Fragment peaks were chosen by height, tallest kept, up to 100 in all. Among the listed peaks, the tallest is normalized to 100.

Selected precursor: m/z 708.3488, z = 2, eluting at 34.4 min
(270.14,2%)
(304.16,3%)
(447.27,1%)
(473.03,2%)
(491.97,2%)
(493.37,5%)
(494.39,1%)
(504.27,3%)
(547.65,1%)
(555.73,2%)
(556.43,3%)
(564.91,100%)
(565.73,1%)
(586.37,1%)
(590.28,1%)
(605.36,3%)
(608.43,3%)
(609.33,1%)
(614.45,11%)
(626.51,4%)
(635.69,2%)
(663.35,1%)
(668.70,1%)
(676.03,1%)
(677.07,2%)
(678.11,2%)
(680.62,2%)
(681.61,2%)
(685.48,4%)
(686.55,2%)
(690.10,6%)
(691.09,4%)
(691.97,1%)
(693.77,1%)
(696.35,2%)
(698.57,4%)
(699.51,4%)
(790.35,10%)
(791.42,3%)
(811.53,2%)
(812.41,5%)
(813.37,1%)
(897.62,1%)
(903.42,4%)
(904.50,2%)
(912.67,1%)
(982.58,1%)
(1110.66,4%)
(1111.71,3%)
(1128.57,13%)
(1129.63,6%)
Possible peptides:
1) STVPQLGQTGYHQ | 99%
Modified residues: none | Molecular formula: C61H94N18O21 | Calculated mass: 1414.6841 Da | Source protein: Large ribosomal subunit protein uL3 (rpl3, A0A6C0UVN8) | Residues: 250-262 | Taxon: Haloferax volcanii | Precursor neutral mass: 1414.683 Da | Order taken from the database: S1-T2, P4-Q5, G7-Q8, Y11-Q13
Fragment matches:
y3 +YHQ: 447.27
y4 +G: 504.27
y5 +T: 605.36
y7 +GQ: 790.35
y8 +L: 903.42
y10 +PQ: 1128.57
y10^2: 564.91
y11^2 +V: 614.45
b6: 626.51
b8 +GQ: 811.53
y10-H2O: 1110.66
b3-H2O: 270.14
b6-H2O: 608.43
y7 iso1: 791.42
y8 iso1: 904.50
y10-H2O iso1: 1111.71
y10 iso1: 1129.63

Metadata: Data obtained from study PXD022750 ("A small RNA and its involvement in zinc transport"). The sample under study is from Haloferax volcanii. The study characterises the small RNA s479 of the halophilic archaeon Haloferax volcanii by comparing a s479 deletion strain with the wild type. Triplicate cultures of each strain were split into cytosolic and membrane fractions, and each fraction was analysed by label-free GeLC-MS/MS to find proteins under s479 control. Sample details: strain: H66; genotype: wild type; material: cells; extract: cytosolic fraction; medium: Hv-Ca medium with uracil; time: exponential phase (OD650 0.6-0.74). For digestion, trypsin was used. Instrument: LTQ Orbitrap Velos; fragmentation: CID. MS2 resolution: low (0.5 m/z tolerance).